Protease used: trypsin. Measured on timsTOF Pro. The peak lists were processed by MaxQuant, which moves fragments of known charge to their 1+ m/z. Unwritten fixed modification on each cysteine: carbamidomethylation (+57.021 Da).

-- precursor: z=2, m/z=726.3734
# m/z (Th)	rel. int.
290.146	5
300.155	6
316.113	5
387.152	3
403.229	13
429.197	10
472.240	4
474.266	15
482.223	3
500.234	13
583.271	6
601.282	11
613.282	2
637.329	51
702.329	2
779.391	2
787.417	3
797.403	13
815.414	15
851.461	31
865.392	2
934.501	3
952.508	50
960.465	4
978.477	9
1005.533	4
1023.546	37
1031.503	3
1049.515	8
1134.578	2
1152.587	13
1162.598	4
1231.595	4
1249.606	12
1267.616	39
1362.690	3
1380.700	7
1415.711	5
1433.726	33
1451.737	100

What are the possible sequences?
ALDEATK[hydroxyisobutyryl]YALDR - fairly confident, 90%

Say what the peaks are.
290.146 → y2
300.155 → b3
316.113 → int(DEA)
403.229 → y3
429.197 → b4
472.240 → a5
474.266 → y4
482.223 → b5-H2O
500.234 → b5
583.271 → b6-H2O
601.282 → b6
637.329 → y5
787.417 → a7
797.403 → b7-H2O
815.414 → b7
851.461 → y6
934.501 → y7-H2O
952.508 → y7
960.465 → b8-H2O
978.477 → b8
1005.533 → y8-H2O
1023.546 → y8
1031.503 → b9-H2O
1049.515 → b9
1134.578 → y9-H2O
1152.587 → y9
1162.598 → b10
1249.606 → y10-H2O
1267.616 → y10
1362.690 → y11-H2O
1380.700 → y11
1451.737 → p

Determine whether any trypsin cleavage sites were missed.
Missed cleavages: none.

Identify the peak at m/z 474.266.
m/z: 474.266 | Ion: y4 | Description: the last 4 residues (ALDR), charge 1+

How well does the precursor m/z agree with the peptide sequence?
The error is +1.3 ppm relative to the theoretical m/z of 726.3725.

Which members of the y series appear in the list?
y2, y3, y4, y5, y6, y7, y8, y9, y10 and y11.